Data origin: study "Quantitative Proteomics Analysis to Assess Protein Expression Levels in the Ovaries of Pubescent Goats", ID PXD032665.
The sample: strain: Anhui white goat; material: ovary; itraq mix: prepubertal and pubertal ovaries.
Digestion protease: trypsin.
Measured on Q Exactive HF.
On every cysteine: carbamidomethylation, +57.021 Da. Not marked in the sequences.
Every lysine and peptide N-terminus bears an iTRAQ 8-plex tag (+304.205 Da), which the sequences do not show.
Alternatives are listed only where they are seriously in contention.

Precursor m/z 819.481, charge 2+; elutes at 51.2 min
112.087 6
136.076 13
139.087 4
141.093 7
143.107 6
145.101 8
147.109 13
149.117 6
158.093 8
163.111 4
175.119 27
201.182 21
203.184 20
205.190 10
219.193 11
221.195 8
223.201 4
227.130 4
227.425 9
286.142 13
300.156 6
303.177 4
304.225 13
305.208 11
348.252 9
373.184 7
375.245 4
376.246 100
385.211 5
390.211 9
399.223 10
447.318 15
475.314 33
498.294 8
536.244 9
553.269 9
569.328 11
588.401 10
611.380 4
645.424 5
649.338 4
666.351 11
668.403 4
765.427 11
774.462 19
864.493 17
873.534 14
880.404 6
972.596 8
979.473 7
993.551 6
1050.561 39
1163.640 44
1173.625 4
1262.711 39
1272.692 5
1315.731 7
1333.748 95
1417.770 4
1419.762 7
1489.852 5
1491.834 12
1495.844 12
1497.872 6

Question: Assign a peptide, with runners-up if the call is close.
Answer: AVLGEVVLYSGAR
P(correct): 99%
Alternatives: none in contention

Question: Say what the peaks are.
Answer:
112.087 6 R-NH3 immonium
136.076 13 Y immonium
139.087 4 n/a
141.093 7 n/a
143.107 6 n/a
145.101 8 n/a
147.109 13 n/a
149.117 6 n/a
158.093 8 y1-NH3
163.111 4 n/a
175.119 27 y1
201.182 21 n/a
203.184 20 n/a
205.190 10 n/a
219.193 11 n/a
221.195 8 n/a
223.201 4 n/a
227.130 4 n/a
227.425 9 n/a
286.142 13 internal GEV
300.156 6 internal LGE
303.177 4 y3
304.225 13 n/a
305.208 11 n/a
348.252 9 a1
373.184 7 y4-NH3
375.245 4 n/a
376.246 100 b1
385.211 5 internal GEVV
390.211 9 y4
399.223 10 internal VLGE
447.318 15 a2
475.314 33 b2
498.294 8 n/a
536.244 9 y5-NH3
553.269 9 y5
569.328 11 n/a
588.401 10 b3
611.380 4 n/a
645.424 5 b4
649.338 4 y6-NH3
666.351 11 y6
668.403 4 n/a
765.427 11 y7
774.462 19 b5
864.493 17 y8
873.534 14 b6
880.404 6 n/a
972.596 8 b7
979.473 7 n/a
993.551 6 y9
1050.561 39 y10
1163.640 44 y11
1173.625 4 n/a
1262.711 39 y12
1272.692 5 n/a
1315.731 7 n/a
1333.748 95 n/a
1417.770 4 n/a
1419.762 7 n/a
1489.852 5 n/a
1491.834 12 n/a
1495.844 12 n/a
1497.872 6 n/a

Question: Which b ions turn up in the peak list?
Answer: b1, b2, b3, b4, b5, b6 and b7.

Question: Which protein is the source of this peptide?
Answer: valine--tRNA ligase (A0A8C2S206), residues 202 to 214 (other genes whose proteins hold it: 3).

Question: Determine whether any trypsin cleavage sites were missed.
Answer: None.

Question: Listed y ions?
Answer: y1, y3, y4, y5, y6, y7, y8, y9, y10, y11 and y12.